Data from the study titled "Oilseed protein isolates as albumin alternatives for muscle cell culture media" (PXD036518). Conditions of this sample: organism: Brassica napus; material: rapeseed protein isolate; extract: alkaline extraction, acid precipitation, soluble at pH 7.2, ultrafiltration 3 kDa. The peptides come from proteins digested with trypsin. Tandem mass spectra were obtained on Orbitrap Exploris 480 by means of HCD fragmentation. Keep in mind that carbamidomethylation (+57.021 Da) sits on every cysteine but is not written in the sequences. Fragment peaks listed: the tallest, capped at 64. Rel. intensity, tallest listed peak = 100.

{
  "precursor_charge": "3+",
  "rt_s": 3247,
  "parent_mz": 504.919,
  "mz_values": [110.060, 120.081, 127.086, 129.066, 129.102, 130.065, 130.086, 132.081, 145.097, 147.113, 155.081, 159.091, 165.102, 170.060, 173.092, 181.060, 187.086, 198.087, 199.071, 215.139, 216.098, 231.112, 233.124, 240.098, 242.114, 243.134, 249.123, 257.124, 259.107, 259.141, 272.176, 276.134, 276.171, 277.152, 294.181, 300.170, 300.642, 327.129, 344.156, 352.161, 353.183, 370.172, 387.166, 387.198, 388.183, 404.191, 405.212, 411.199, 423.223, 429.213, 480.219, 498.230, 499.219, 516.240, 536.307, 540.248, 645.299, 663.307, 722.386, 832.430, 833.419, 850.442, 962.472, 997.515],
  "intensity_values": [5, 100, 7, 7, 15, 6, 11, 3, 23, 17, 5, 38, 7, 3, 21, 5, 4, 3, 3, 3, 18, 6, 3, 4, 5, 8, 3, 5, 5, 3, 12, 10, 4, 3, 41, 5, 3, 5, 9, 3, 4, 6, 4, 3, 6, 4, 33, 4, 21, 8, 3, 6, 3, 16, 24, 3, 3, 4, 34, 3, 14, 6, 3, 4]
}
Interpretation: ATSQQFQWIEFK
Confidence in the match: 99%
Elemental formula: C71H101N17O20
Intensity explained: 84%
Bonds covered: 9 of 11
Neutral mass: 1511.735 Da
Fragment matches:
120.081: immonium F
129.102: y1-H2O
130.086: y1-NH3
145.097: a2
147.113: y1
155.081: b2-H2O
159.091: immonium W
173.092: b2
198.087: internal-SQ-H2O
215.139: internal-IE-CO
216.098: internal-SQ
242.114: b3-H2O
243.134: internal-IE
257.124: internal-QQ
272.176: internal-WI-CO
276.134: internal-QF
276.171: y2-H2O
277.152: y2-NH3
294.181: y2
300.170: internal-WI
344.156: internal-SQQ
353.183: y5-NH3++
370.172: b4-H2O
388.183: b4
404.191: internal-QQF
405.212: y3-H2O
411.199: internal-WIE-H2O
423.223: y3
429.213: internal-WIE
498.230: b5-H2O
499.219: b5-NH3
516.240: b5
536.307: y4
645.299: b6-H2O
663.307: b6
722.386: y5
832.430: y6-H2O
833.419: y6-NH3
850.442: y6
997.515: y7